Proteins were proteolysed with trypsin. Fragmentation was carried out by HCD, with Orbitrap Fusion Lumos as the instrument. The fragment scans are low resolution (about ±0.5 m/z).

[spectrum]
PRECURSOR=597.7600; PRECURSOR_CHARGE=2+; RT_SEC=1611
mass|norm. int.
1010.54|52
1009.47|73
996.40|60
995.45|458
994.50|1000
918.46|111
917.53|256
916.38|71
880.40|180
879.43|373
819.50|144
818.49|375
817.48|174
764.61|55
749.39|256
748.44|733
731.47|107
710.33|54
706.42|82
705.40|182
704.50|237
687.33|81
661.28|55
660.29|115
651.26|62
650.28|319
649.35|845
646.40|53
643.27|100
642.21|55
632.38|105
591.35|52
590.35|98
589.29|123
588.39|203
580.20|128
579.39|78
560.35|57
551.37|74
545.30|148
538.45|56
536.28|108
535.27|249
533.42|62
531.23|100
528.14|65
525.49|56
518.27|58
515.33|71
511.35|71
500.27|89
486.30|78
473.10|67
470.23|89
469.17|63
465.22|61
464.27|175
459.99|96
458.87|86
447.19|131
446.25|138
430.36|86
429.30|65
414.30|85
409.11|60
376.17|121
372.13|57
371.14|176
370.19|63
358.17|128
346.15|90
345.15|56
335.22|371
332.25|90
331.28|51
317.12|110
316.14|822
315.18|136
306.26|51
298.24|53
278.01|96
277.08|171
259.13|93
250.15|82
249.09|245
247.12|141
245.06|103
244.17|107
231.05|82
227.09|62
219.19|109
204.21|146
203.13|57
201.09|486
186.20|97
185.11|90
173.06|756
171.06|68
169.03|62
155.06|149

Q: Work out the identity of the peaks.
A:
204.21  y2
335.22  y3
464.27  y4
535.27  y5
649.35  y6
748.44  y7
879.43  y8
994.50  y9
201.09  b2
316.14  b3
660.29  b6
186.20  y2-H2O
446.25  y4-H2O
298.24  b3-H2O
429.30  b4-H2O
642.21  b6-H2O
643.27  b6-NH3
173.06  a2
731.47  b7 or y7-NH3
465.22  y4 isotope
536.28  y5 isotope
650.28  y6 isotope
661.28  b6 isotope
749.39  y7 isotope
880.40  y8 isotope
995.45  y9 isotope

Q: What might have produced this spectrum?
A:
1. AEDMVNAEMGK (confidence 0.99)

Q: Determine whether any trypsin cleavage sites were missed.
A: Zero missed sites.

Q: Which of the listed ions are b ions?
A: b2, b3 and b6.